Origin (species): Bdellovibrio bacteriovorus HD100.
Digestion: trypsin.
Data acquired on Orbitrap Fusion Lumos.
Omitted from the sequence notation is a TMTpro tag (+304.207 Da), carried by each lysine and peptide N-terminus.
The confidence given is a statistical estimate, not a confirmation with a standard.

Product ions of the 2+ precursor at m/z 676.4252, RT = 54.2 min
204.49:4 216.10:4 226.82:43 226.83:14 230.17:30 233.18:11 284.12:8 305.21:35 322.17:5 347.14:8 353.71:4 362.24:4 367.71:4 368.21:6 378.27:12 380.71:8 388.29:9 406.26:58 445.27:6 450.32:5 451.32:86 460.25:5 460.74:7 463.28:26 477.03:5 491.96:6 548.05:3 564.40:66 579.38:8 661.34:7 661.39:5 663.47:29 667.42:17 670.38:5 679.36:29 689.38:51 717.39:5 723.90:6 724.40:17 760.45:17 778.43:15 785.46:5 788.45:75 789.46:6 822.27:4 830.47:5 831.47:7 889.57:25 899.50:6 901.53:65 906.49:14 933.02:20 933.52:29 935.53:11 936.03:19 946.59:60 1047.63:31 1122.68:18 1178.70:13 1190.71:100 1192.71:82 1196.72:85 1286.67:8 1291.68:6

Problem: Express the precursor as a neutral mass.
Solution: 1350.836 Da = 2 × (m/z − 1.00728).

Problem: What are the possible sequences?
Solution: TGPEVLK (prob. 90%)

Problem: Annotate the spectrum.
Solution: 284.12 internal GPE, 305.21 cleaved tag, 378.27 a1+, 406.26 b1+, 445.27 b2-H2O+, 451.32 y1+, 463.28 b2+, 564.40 y2+, 663.47 y3+, 667.42 precursor-H2O++, 689.38 b4+, 760.45 a5+, 788.45 b5+, 889.57 y5+, 901.53 b6+, 946.59 y6+

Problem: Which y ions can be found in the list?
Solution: y1, y2, y3, y5 and y6.

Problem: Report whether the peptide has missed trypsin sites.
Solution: The peptide contains none.

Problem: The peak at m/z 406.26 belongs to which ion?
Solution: The peak at m/z 406.26 is b1+: the first residue (T), charge 1+.

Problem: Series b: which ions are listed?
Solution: b1, b2, b4, b5 and b6.